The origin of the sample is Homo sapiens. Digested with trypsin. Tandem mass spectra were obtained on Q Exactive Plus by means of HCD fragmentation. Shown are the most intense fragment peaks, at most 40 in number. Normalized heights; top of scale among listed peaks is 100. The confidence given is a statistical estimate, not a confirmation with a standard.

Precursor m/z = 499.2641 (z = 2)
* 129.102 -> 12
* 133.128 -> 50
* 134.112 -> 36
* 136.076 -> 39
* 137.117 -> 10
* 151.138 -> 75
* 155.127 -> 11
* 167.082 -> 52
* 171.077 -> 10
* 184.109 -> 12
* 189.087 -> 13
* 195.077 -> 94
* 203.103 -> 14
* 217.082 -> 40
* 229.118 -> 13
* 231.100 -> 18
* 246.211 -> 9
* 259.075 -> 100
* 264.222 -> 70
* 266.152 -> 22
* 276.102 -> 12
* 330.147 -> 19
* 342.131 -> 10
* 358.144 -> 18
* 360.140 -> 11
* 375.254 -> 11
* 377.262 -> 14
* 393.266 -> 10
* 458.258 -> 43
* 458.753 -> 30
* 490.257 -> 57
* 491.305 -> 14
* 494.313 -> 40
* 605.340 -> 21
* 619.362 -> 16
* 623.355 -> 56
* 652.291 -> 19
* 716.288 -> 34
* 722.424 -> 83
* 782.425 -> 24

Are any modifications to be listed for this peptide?
Yes. On the peptide: oxidation on M2 and a SILAC label on K8.

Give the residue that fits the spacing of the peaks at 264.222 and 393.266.
Spacing 129.044 -> glutamate (E), residue mass 129.043.

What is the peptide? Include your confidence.
- QM(+15.99)VETELK(+4.03) 0.99

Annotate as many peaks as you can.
{"151.138": "y1", "264.222": "y2", "393.266": "y3", "494.313": "y4", "623.355": "y5", "722.424": "y6", "276.102": "b2", "133.128": "y1-H2O", "134.112": "y1-NH3", "246.211": "y2-H2O", "375.254": "y3-H2O", "605.340": "y5-H2O", "259.075": "b2-NH3", "358.144": "b3-NH3", "716.288": "b6-H2O", "490.257": "parent-H2O 2+", "203.103": "int. ET-CO", "229.118": "int. VE", "231.100": "int. ET", "342.131": "int. ETE-H2O", "360.140": "int. ETE"}

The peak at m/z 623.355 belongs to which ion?
Identity of m/z 623.355: y5 - the last 5 residues (ETELK), charge 1+.

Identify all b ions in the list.
b2.

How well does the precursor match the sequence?
Calculation gives m/z 499.2623, hence an error of +3.7 ppm.

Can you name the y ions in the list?
y1, y2, y3, y4, y5 and y6.